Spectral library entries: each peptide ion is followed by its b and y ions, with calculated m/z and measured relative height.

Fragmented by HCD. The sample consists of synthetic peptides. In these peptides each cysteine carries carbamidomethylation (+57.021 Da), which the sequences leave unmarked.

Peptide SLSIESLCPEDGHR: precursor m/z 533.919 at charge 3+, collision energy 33
175.119	12	y1
201.123	46	b2
288.155	7	b3
355.664	12	y6^2
369.199	24	y3
435.680	15	y7^2
484.226	15	y4
492.222	2	y8^2
530.282	2	b5
535.738	5	y9^2
600.259	7	y10^2
613.269	6	y5
656.801	4	y11^2
700.317	5	y12^2
710.322	100	y6
870.352	40	y7
983.436	9	y8
1070.468	14	y9
1199.511	10	y10

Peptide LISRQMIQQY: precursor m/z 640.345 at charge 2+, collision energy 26
182.081	17	y1
227.175	12	b2
310.140	26	y2
314.207	1	b3
365.207	4	b6^2
421.749	5	b7^2
438.198	9	y3
470.309	5	b4
485.779	18	b8^2
549.808	18	b9^2
551.282	3	y4
598.367	6	b5
729.408	35	b6
842.492	100	b7
966.483	2	y7
970.550	93	b8
1053.515	28	y8
1098.609	12	b9
1166.599	2	y9

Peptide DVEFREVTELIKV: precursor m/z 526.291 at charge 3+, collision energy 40
118.086	7	y1
215.103	37	b2
246.181	100	y2
359.265	11	y3
472.349	7	y4
601.392	7	y5
617.364	4	y10^2
647.315	4	b5
681.885	11	y11^2
702.440	7	y6
776.357	15	b6

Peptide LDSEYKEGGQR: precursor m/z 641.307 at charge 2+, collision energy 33
175.119	10	y1
229.118	27	b2
303.178	2	y2
316.150	13	b3
337.683	6	y6^2
360.199	5	y3
417.220	42	y4
419.214	23	y7^2
445.193	12	b4
483.736	6	y8^2
527.252	100	y9^2
546.263	64	y5
584.765	53	y10^2
608.256	4	b5
674.358	56	y6
837.421	53	y7
865.394	5	b7
966.464	11	y8
1053.496	21	y9
1107.495	1	b10
1168.523	9	y10

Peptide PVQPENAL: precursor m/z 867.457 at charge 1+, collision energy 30
197.128	15	b2
325.187	51	b3
422.240	6	b4
543.277	100	y5
665.325	6	b6
671.336	10	y6
736.362	11	b7

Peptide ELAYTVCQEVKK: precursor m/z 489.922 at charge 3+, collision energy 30
147.113	21	y1
243.134	9	b2
275.208	15	y2
314.171	2	b3
374.276	8	y3
396.208	27	y6^2
445.742	36	y7^2
496.266	100	y8^2
503.319	9	y4
577.797	64	y9^2
613.316	51	y10^2
631.377	15	y5
791.408	79	y6
890.476	31	y7
991.524	27	y8

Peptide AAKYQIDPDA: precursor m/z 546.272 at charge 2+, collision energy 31
143.081	9	b2
205.082	12	y2
271.176	10	b3
281.653	2	b5^2
302.135	100	y3
395.708	3	b7^2
417.162	19	y4
434.240	21	b4
562.298	25	b5
675.382	23	b6
790.409	55	b7
949.463	8	y8
1002.489	6	b9

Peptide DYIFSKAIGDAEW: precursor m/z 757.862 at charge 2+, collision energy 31
205.097	89	y1
279.098	100	b2
334.140	9	y2
392.182	49	b3
405.177	3	y3
539.250	12	b4
577.225	4	y5
626.282	8	b5
690.309	6	y6
754.377	9	b6
761.346	4	y7
825.414	30	b7
889.441	8	y8
938.498	20	b8
976.473	19	y9
995.520	2	b9
1110.547	8	b10
1123.542	30	y10
1181.584	5	b11
1236.626	4	y11
1310.626	7	b12

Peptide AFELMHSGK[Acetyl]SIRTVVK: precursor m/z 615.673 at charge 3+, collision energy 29
147.113	28	y1
219.113	63	b2
246.181	9	y2
348.155	42	b3
446.297	1	y4
461.239	12	b4
515.324	7	y9^2
558.840	22	y10^2
602.398	3	y5
627.370	86	y11^2
692.890	69	y12^2
700.361	2	b12^2
715.482	1	y6
729.339	5	b6
749.432	69	y13^2
750.885	11	b13^2
800.419	24	b14^2
802.515	6	y7
813.953	100	y14^2
849.953	24	b15^2
887.488	13	y15^2
1029.641	8	y9
1116.674	15	y10
1253.732	4	y11

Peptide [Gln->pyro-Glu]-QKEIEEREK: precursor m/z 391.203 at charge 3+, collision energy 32
147.113	38	y1
216.632	9	y3^2
240.134	100	b2
276.155	13	y2
281.153	35	y4^2
345.674	20	y5^2
369.177	67	b3
402.217	26	y6^2
432.257	23	y3
448.727	16	b7^2
466.738	22	y7^2
482.261	22	b4
513.249	9	b8^2
561.299	49	y4
690.342	87	y5
803.426	11	y6

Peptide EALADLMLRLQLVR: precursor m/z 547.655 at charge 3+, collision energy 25
175.119	2	y1
201.087	10	b2
314.171	3	b3
387.271	1	y3
392.761	8	y6^2
449.303	15	y7^2
514.823	31	y8^2
515.330	18	y4
571.366	46	y9^2
628.414	3	y5
628.879	100	y10^2
664.398	98	y11^2
720.940	39	y12^2
756.458	5	y13^2

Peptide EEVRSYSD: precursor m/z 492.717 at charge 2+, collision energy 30
134.045	76	y1
221.077	100	y2
259.092	15	b2
514.262	6	b4
627.273	24	y5
726.342	48	y6
764.357	27	b6
851.389	13	b7

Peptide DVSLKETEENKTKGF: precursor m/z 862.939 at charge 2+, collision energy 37
166.086	18	y1
215.103	85	b2
223.108	6	y2
302.135	100	b3
351.203	59	y3
412.219	22	y7^2
452.250	16	y4
580.345	8	y5
655.833	14	y11^2
672.356	15	b6
694.388	13	y6
823.431	10	y7
1053.521	14	y9
1182.564	15	y10
1310.659	11	y11